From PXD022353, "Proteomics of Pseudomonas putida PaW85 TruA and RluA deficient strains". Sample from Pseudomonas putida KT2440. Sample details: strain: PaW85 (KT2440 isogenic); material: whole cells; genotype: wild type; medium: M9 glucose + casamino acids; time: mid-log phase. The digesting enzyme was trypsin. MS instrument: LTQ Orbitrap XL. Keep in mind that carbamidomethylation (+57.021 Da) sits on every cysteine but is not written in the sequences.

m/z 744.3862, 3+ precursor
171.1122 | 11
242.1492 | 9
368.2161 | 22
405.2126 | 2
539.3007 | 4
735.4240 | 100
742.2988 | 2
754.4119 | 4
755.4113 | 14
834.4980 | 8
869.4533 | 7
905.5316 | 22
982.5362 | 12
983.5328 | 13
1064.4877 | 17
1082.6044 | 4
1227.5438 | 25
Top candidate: VADTVKYDGDYVAVPVNIHR [probable]
Chemical formula: C100H155N27O31; Calculated mass: 2230.1382 Da; Error: -0.7 ppm; Matched intensity: 76%; Cleavages seen: 7 of 19; Species: Pseudomonas putida; Neutral mass: 2230.137 Da; Residues the ladder does not order: V1-A2, D3-D10, P15-V16, N17-R20
Assignments: 171.1122 (b2), 368.2161 (y6^2), 539.3007 (y4), 735.4240 (y6), 834.4980 (y7), 905.5316 (y8), 1064.4877 (b10), 1227.5438 (b11)